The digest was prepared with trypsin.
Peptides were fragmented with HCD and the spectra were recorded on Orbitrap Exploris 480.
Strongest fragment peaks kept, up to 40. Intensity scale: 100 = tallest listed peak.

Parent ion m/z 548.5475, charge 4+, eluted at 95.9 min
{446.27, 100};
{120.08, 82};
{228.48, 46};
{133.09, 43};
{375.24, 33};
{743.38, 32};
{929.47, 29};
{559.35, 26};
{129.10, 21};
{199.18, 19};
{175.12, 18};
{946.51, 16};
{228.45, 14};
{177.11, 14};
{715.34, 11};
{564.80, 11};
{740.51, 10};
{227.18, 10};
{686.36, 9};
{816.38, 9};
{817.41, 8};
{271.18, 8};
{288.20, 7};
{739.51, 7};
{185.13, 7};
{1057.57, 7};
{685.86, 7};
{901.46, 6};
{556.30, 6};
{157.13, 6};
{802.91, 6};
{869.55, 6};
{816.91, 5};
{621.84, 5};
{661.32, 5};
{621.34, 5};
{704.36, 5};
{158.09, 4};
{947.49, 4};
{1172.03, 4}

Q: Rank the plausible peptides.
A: VQRSEDTLKALEDFLASLR
Confidence: 99%

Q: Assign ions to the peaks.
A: Imm-F 120.08; AL-CO internal 157.13; y1-NH3 158.09; y1 175.12; AL internal 185.13; y2-NH3 271.18; y2 288.20; y3 375.24; y4 446.27; y5 559.35; b10++ 564.80; b11++ 621.34; b11++ isotope 621.84; b12++ 685.86; b12++ isotope 686.36; b6 715.34; b13++ 743.38; b7 816.38; b14++ 816.91; b8 929.47; b9 1057.57

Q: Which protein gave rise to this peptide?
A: Nesprin-2 (SYNE2, Q8WXH0), residues 1315 to 1333.

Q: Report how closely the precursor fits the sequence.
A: By calculation the m/z is 548.5484, which means an error of -1.6 ppm.